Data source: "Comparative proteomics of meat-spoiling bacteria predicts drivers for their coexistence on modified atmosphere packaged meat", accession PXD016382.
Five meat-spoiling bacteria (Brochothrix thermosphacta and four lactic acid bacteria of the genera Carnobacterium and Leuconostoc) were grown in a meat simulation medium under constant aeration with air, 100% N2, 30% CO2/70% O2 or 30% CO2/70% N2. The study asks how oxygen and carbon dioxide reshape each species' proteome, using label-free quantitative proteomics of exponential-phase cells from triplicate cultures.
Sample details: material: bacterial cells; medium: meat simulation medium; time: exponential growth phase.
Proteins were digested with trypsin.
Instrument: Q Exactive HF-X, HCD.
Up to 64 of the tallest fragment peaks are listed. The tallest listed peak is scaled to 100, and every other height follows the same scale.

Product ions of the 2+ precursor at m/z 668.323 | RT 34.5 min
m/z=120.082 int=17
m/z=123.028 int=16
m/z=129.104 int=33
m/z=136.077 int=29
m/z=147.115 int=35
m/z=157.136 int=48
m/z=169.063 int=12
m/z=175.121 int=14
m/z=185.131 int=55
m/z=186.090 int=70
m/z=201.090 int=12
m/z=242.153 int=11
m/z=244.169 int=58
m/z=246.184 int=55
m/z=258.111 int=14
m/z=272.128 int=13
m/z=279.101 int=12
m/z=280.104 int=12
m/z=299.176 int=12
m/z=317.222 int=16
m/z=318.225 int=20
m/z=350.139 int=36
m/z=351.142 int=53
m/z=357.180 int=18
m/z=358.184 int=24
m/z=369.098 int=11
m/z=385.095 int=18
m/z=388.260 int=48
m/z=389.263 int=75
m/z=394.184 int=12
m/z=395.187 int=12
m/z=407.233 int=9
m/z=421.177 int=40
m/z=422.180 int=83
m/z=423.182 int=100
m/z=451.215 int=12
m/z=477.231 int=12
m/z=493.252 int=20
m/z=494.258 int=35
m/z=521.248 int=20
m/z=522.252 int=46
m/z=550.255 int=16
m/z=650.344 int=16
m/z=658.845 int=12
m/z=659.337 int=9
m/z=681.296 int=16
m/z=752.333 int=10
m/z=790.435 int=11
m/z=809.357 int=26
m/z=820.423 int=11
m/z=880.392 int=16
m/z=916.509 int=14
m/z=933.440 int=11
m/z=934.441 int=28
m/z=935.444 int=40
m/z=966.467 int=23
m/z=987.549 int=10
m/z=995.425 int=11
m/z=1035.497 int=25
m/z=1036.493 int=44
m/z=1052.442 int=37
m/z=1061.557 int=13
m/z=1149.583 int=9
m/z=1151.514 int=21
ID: AIVGDAGAMGGSDSK 0.99
Modified residues: none | Chemical formula: C53H90N16O22S | Theoretical neutral mass: 1334.6136 Da | Cleavages seen: 9 of 14 | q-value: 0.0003
Identified fragments: {"129.104": "y1-H2O+", "147.115": "y1+", "157.136": "a2+", "185.131": "b2+", "550.255": "y6+", "681.296": "y7+", "752.333": "y8+", "809.357": "y9+", "880.392": "y10+", "995.425": "y11+", "1052.442": "y12+", "1151.514": "y13+"}